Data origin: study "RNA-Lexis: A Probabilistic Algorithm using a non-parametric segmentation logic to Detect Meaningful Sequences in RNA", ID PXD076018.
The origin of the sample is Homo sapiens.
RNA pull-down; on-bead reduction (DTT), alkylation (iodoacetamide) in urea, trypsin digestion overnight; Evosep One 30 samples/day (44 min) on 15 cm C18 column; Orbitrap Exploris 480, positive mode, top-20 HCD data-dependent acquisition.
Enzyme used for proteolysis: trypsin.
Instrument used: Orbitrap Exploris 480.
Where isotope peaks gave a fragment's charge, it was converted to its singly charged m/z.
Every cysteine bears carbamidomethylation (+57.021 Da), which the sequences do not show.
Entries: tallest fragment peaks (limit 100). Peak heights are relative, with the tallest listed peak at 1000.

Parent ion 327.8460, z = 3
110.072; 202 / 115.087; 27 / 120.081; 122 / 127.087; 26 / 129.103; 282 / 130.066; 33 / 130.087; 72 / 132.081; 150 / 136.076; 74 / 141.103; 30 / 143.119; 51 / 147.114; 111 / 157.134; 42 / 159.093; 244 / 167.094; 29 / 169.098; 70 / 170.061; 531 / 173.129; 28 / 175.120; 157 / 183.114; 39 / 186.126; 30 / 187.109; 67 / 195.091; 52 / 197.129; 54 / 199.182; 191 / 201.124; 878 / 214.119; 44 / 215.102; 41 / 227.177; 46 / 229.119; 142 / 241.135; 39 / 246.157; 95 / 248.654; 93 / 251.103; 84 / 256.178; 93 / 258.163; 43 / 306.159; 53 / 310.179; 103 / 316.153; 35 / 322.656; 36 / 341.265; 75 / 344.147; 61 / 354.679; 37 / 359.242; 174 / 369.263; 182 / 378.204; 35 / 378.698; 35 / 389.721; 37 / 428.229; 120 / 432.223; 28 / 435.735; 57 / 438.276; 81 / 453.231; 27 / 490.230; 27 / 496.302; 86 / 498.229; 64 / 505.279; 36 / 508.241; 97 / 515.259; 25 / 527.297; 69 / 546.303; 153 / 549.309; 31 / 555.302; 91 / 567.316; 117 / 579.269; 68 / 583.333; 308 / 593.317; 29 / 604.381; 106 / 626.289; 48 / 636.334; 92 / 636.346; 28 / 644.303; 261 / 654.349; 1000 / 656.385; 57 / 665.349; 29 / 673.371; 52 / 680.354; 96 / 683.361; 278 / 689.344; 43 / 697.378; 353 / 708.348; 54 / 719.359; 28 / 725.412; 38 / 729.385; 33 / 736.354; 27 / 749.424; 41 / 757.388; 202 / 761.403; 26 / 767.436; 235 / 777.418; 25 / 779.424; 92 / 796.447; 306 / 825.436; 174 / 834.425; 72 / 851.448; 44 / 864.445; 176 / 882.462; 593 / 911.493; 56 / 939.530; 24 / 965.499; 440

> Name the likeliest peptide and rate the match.
VDLSEKYK, 99%

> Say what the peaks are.
mz,ion
147.114,y1+
310.179,y2+
438.276,y3+
567.316,y4+
654.349,y5+
767.436,y6+
882.462,y7+
215.102,b2+
129.103,y1-H2O+
130.087,y1-NH3+
549.309,y4-H2O+
636.334,y5-H2O+
749.424,y6-H2O+
864.445,y7-H2O+
187.109,a2+
316.153,DLS internal
508.241,SEKY internal
136.076,Imm-Y

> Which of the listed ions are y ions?
y1, y2, y3, y4, y5, y6 and y7.

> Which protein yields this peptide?
Matrin-3 (MATR3, P43243), residues 566 to 573.